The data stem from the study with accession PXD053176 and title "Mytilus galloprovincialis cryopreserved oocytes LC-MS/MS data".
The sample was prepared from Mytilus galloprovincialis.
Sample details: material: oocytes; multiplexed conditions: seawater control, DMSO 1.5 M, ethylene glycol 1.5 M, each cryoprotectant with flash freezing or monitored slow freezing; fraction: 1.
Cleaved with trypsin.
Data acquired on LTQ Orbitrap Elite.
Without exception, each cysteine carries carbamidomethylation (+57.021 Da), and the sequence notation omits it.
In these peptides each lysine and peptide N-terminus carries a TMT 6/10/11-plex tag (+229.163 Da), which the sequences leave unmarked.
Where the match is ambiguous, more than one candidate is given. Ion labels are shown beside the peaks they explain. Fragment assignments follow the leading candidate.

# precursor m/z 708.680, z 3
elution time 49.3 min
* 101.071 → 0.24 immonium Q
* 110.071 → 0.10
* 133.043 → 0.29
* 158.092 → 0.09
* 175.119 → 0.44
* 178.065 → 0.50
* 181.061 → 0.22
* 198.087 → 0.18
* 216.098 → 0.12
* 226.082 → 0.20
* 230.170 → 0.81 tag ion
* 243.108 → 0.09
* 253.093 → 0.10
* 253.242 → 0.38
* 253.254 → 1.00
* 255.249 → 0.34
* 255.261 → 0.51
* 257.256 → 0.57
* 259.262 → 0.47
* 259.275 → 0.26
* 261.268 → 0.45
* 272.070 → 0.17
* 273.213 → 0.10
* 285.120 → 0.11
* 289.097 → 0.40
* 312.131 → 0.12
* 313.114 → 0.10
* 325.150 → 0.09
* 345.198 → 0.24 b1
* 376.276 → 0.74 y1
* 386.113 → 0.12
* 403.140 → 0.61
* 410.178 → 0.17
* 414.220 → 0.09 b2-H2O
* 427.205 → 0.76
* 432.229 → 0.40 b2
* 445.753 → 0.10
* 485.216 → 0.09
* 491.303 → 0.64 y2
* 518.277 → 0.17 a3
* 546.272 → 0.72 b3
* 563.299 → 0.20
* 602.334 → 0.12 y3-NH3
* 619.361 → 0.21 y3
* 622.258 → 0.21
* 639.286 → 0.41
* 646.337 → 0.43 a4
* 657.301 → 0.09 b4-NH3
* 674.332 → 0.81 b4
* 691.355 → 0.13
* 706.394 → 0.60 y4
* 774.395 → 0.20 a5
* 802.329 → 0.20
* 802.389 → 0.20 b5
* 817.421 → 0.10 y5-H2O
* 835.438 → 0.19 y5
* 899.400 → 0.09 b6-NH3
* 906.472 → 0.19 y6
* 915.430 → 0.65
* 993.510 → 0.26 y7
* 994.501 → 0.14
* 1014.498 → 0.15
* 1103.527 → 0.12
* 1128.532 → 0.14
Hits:
- DSNQQNSQSAESQDK (0.99)
Chemical formula: C78[13C]8H140N24[15N]2O36
Calculated monoisotopic mass: 2123.0133 Da
Matched intensity: 39%
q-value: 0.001
Organism: Mytilus galloprovincialis
Neutral mass: 2123.018 Da
Residues the ladder does not order: N6-Q8